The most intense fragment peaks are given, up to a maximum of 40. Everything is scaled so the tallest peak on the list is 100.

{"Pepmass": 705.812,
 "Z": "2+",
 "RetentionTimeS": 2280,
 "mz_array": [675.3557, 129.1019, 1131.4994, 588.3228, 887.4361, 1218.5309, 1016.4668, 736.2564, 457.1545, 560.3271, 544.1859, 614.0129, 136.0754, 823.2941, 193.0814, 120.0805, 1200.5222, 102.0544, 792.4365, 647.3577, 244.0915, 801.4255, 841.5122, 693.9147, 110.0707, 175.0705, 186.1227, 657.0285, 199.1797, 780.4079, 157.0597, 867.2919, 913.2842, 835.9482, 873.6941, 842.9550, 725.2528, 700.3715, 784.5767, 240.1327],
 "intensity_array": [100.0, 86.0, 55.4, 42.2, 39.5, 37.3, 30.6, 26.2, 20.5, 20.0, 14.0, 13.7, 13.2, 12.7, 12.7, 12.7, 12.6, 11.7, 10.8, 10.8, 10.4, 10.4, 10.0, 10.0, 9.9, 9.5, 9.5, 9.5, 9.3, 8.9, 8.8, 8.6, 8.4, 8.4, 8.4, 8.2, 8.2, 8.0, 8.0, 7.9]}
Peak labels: 193.08 is y(2) +SS, 736.26 is y(7), 823.29 is y(8) +S, 588.32 is b(5), 675.36 is b(6) +S, 887.44 is b(8) +PD, 1016.47 is b(9) +E, 1131.50 is b(10) +D, 1218.53 is b(11) +S, 175.07 is y(2)-H2O, 1200.52 is b(11)-H2O, 560.33 is a(5), 647.36 is a(6), 457.15 is int. PDED, 544.19 is int. PDEDS, 102.05 is immonium E, 120.08 is immonium F
Shortlist:
#1 GRFNISPDEDSSS (very strong)
PTMs: none
Chemical formula: C57H87N17O25
Share of listed intensity explained: 61%
Bond coverage: 6 of 12
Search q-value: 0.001
Protein's organism: Bos taurus
Measured neutral mass: 1409.609 Da
Order not fixed by the main ion series: G1-I5, P7-D8

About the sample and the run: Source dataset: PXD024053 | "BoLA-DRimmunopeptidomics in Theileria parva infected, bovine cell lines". This sample is of Bos taurus origin. Immunopeptidomics of Theileria parva-infected bovine lymphocyte cell lines with defined BoLA genotypes, to identify parasite peptides presented by BoLA-I and BoLA-DR as candidate T-cell antigens. These runs hold BoLA-DR (ILA-21) eluted peptides from individual cell lines, split into pooled odd and even HPLC fractions. Cell lysis, BoLA-I depletion then BoLA-DR immunoaffinity capture (ILA-21), acid elution, RP-HPLC fractionation with odd/even pooling; nanoLC-MS/MS on PepMap C18, HCD top20 on Orbitrap Fusion Lumos or Q Exactive HF-X. No digest: the peptides were measured without adding a protease.